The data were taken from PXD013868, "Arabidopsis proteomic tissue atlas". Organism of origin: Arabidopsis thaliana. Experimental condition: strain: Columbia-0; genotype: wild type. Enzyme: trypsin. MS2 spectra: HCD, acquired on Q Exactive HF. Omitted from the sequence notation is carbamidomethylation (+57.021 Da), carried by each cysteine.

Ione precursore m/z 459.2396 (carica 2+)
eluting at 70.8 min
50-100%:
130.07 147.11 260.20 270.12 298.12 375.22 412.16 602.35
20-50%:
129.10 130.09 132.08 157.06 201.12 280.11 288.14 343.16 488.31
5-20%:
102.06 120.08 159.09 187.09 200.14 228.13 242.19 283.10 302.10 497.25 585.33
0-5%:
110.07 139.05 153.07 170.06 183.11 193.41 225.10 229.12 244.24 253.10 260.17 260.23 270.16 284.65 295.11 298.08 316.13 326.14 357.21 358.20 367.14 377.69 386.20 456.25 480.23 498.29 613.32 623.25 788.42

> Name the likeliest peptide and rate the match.
EWNIDIK
Conf.: confident, 99%

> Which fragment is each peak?
102.06 (a1), 129.10 (y1-H2O), 130.09 (y1-NH3), 147.11 (y1), 159.09 (immonium W), 200.14 (int(NI-CO)), 201.12 (int(ID-CO)), 228.13 (int(NI)), 229.12 (int(ID)), 242.19 (y2-H2O), 260.20 (y2), 288.14 (a2), 298.12 (b2-H2O), 316.13 (b2), 343.16 (int(NID)), 357.21 (y3-H2O), 358.20 (y3-NH3), 375.22 (y3), 386.20 (y6-NH3^2), 412.16 (b3-H2O), 456.25 (int(NIDI)), 488.31 (y4), 585.33 (y5-NH3), 602.35 (y5)

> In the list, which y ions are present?
y1, y2, y3, y4 and y5.

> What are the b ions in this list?
b2.

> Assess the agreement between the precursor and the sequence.
Theoretical m/z 459.2400; mass error -0.9 ppm.